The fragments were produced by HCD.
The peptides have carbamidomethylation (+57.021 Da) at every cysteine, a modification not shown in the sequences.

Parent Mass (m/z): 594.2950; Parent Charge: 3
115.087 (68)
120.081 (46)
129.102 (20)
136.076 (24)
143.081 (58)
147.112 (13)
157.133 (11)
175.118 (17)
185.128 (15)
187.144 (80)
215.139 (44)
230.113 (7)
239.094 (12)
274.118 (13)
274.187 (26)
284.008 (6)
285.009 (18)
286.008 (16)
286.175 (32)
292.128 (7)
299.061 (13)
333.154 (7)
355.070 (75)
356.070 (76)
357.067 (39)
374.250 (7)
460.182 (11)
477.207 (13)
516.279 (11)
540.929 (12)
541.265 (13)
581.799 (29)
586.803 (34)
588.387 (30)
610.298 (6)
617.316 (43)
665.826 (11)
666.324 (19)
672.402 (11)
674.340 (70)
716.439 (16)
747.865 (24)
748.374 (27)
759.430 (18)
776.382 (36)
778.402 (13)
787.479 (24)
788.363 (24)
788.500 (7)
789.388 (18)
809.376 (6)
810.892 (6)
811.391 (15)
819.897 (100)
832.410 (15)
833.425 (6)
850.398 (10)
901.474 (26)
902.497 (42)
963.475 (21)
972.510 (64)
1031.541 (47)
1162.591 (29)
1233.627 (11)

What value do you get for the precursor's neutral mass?
1779.863 Da, i.e. (m/z − 1.00728) × 3.

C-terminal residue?
Alanine, A.

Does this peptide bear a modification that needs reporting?
No, none.

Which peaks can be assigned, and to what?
{"y3+": 374.250, "y5+": 588.387, "y6+": 716.439, "y7+": 787.479, "y8+": 902.497, "y9+": 1031.541, "y9++": 516.279, "y10+": 1162.591, "y10++": 581.799, "y11+": 1233.627, "y11++": 617.316, "y12++": 674.340, "y13++": 747.865, "y14++": 776.382, "y15++": 819.897, "b2+": 143.081, "b3+": 230.113, "y12-NH3++": 665.826, "y15-H2O++": 810.892, "y15-NH3++": 811.391, "a2+": 115.087, "internal TL-CO": 187.144, "internal TL": 215.139, "internal SGF-H2O": 274.118, "internal SGF": 292.128, "internal FNA": 333.154, "imm(F)": 120.081, "y13++ isotope": 748.374}

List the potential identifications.
AASGFNAMEDAQTLRKA (almost certain)

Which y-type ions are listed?
y3, y5, y6, y7, y8, y9, y10, y11, y12, y13, y14 and y15.

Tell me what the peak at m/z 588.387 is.
The ion observed at m/z 588.387 is y5+. It represents the last 5 residues (TLRKA), charge 1+.